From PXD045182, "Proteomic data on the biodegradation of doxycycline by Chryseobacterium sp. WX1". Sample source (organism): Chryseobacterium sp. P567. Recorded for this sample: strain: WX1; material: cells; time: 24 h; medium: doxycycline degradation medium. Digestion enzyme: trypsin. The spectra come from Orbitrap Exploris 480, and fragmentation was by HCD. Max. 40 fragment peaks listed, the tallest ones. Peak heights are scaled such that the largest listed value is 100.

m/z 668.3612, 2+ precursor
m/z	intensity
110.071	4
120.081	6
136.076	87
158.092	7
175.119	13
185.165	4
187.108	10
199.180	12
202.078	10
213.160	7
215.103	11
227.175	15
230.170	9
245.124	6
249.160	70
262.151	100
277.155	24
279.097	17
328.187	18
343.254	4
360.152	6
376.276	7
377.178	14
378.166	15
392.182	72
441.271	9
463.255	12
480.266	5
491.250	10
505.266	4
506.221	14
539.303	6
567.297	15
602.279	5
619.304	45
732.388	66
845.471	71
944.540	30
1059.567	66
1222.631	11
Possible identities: {"LYDVLILEDSR": 0.99}
Calculated monoisotopic mass: 1334.7082 Da | Precursor error: -0.3 ppm | Intensity explained: 92% | Protein match: DUF3857 domain-containing protein (EU348_06140, A0A411DK98) | Precursor neutral mass: 1334.708 Da | Residues the ladder does not order: none
Assigned peaks:
- y1, 175.119
- y2, 262.151
- y3, 377.178
- y4, 506.221
- y5, 619.304
- y6, 732.388
- y7, 845.471
- y8, 944.540
- y9, 1059.567
- y10, 1222.631
- b2, 277.155
- b3, 392.182
- b4, 491.250
- y1-NH3, 158.092
- y2-NH3, 245.124
- y3-NH3, 360.152
- y5-NH3, 602.279
- a2, 249.160
- a4, 463.255
- VL-CO internal, 185.165
- DV-CO internal, 187.108
- LI-CO internal, 199.180
- VL internal, 213.160
- DV internal, 215.103
- LI internal, 227.175
- YD internal, 279.097
- DVL internal, 328.187
- YDV internal, 378.166
- DVLI internal, 441.271
- immonium Y, 136.076